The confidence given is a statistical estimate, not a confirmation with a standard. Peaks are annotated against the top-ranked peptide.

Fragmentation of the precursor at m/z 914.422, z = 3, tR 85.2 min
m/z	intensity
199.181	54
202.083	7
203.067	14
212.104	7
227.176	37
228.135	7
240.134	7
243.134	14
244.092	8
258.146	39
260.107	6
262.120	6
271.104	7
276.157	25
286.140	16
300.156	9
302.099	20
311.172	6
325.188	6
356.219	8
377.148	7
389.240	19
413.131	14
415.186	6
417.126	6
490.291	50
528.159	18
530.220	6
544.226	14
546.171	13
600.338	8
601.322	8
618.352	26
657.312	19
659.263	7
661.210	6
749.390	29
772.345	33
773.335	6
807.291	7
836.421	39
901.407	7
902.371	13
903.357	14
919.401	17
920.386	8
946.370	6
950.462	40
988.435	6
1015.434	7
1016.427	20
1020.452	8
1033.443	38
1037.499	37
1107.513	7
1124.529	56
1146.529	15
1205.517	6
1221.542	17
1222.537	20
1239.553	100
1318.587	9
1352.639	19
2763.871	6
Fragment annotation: y2 276.157; y3 389.240; y4 490.291; y5 618.352; y6 749.390; y7 836.421; y8 950.462; y9 1037.499; y10 1124.529; y11 1239.553; y12 1352.639; y20^2+ 1107.513; b2 227.176; b3 356.219; b6 657.312; b7 772.345; b8 919.401; b9 1033.443; b10 1146.529; b12 1318.587; y2-H2O 258.146; y5-H2O 600.338; y5-NH3 601.322; y11-H2O 1221.542; y11-NH3 1222.537; b8-H2O 901.407; b9-H2O 1015.434; b9-NH3 1016.427; a2 199.181; int SN 202.083; int DS 203.067; int NL 228.135; int LE 243.134; int GDA 244.092; int MQ 260.107; int FN 262.120; int LGD 286.140; int DAL 300.156; int EDG 302.099; int DFN 377.148; int LEDG 415.186; int DGED 417.126
ID: LLEDGEDFNLGDALDSSNSMQTIQ(deam)K
How sure: 99%
Mods: deamidation on Q24
Molecular formula: C114H181N29O47S
Monoisotopic mass: 2740.2385 Da
Cleavages seen: 20 of 24
Taxon: Homo sapiens

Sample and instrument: Sample source (organism): Homo sapiens. Sample details: material: cultured colon cancer cells; method: Q Exactive LC-MS/MS. Peptides were produced with trypsin as the protease. Fragmentation by HCD.